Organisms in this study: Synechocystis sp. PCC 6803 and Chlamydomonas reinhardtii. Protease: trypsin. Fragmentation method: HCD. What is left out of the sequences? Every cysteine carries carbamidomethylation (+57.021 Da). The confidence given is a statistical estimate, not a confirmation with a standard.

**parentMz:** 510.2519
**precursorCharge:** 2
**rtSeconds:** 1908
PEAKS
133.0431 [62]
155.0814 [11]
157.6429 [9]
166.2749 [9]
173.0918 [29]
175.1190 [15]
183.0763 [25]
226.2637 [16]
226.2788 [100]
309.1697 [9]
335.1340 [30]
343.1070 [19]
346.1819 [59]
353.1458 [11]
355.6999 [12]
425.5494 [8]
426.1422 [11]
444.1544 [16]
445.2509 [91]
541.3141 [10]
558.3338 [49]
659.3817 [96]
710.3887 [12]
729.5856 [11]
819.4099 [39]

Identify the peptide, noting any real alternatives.
EACTLVGNR
Assignment confidence: near certain, 99%
Other contenders: none in contention

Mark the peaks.
133.0431	Imm-C(cam)
173.0918	a2
175.1190	y1
183.0763	b2-H2O
343.1070	b3-H2O
346.1819	y3
444.1544	b4-H2O
445.2509	y4
558.3338	y5
659.3817	y6
819.4099	y7

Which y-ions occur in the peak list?
y1, y3, y4, y5, y6 and y7.

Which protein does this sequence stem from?
Elongation factor 3 (CHLRE_04g222700v5, A8ISZ1, Chlamydomonas reinhardtii), residues 208 to 216.

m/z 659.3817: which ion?
What appears at m/z 659.3817 is y6, namely the last 6 residues (TLVGNR), charge 1+.

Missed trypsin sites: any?
No missed sites.